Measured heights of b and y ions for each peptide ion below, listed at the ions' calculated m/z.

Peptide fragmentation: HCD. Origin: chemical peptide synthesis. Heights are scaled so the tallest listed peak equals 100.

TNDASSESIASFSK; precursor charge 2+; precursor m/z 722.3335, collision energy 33
147.113 11 y1
216.098 64 b2
234.145 28 y2
331.125 100 b3
381.213 27 y3
402.162 14 b4
468.245 48 y4
489.194 3 b5
539.282 55 y5
652.366 16 y6
739.398 41 y7
868.441 24 y8
955.473 52 y9
1042.505 79 y10
1113.542 33 y11
1228.569 41 y12

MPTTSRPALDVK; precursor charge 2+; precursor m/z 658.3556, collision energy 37
147.113 50 y1
246.181 62 y2
330.148 5 b3
361.208 6 y3
535.769 6 b10++
544.309 5 y10++
592.835 30 y11++
642.382 5 y6
842.419 21 b8
885.515 9 y8
986.563 11 y9
1070.530 100 b10
1087.611 33 y10
1184.663 28 y11

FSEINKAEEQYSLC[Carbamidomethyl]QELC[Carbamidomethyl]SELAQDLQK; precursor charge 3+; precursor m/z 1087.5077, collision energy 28
147.113 21 y1
235.108 8 b2
275.171 25 y2
364.150 18 b3
388.255 26 y3
477.234 11 b4
503.282 65 y4
588.780 12 b10++
591.277 10 b5
596.287 8 y10++
631.341 48 y5
652.829 5 y11++
670.312 8 b11++
702.378 100 y6
713.828 10 b12++
719.372 11 b6
770.370 3 b13++
790.409 20 b7
815.462 58 y7
850.385 3 b14++
861.395 12 y14++
914.415 7 b15++
919.452 27 b8
944.505 29 y8
978.936 17 b16++
1031.537 82 y9
1035.478 6 b17++
1042.985 3 y17++
1048.495 24 b9
1176.553 32 b10
1191.567 97 y10
1304.651 54 y11
1339.616 28 b11
1392.644 5 y23++
1426.649 12 b12
1433.694 33 y12
1539.733 21 b13
1561.753 11 y13
1699.763 6 b14
1721.783 11 y14

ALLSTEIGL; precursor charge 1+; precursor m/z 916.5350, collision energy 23
185.128 1 b2
298.213 5 b3
302.207 5 y3
385.245 3 b4
486.292 5 b5
532.298 8 y5
615.335 100 b6
619.330 9 y6
728.419 89 b7
732.414 8 y7
785.440 31 b8

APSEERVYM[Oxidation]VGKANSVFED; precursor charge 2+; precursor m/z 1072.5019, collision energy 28
410.156 20 y3
670.315 18 b6
682.337 13 b12++
769.384 26 b7
774.877 39 b14++
818.393 49 b15++
867.928 100 b16++
880.420 12 y15++
909.431 36 y8
932.447 44 b8
941.462 43 b17++
966.453 33 y9
988.457 21 y17++
1005.983 86 b18++
1065.521 22 y10
1079.483 45 b9
1178.551 83 b10
1235.573 27 b11
1363.667 20 b12

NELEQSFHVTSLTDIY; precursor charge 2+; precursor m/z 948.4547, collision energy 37
182.081 16 y1
244.093 100 b2
295.165 13 y2
357.177 53 b3
486.219 10 b4
614.278 4 b5
701.310 7 b6
985.437 27 b8
1084.506 15 b9
1185.553 8 b10
1272.585 4 b11
1601.744 5 b14